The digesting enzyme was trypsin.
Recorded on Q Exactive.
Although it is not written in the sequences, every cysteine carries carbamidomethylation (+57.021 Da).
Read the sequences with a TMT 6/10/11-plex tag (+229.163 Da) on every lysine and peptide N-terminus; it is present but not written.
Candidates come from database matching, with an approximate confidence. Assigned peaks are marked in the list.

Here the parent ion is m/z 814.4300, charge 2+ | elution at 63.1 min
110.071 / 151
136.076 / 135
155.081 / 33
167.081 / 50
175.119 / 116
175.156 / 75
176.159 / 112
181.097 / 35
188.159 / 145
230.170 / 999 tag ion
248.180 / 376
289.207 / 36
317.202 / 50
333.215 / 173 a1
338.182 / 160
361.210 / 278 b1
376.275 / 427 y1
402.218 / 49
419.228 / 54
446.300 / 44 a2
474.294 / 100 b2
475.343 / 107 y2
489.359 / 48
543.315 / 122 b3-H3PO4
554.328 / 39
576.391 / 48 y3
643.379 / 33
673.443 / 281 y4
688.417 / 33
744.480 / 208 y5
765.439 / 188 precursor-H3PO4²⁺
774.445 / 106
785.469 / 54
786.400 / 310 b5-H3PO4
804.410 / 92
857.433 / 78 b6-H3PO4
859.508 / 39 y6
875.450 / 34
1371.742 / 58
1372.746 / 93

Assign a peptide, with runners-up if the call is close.
MLS(ph)QDAPTVK, probability 99%

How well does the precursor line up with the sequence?
That is an error of -0.2 ppm, since the calculated m/z is 814.4302.

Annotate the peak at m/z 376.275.
The signal at m/z 376.275 is annotated y1: the last residue (K), charge 1+.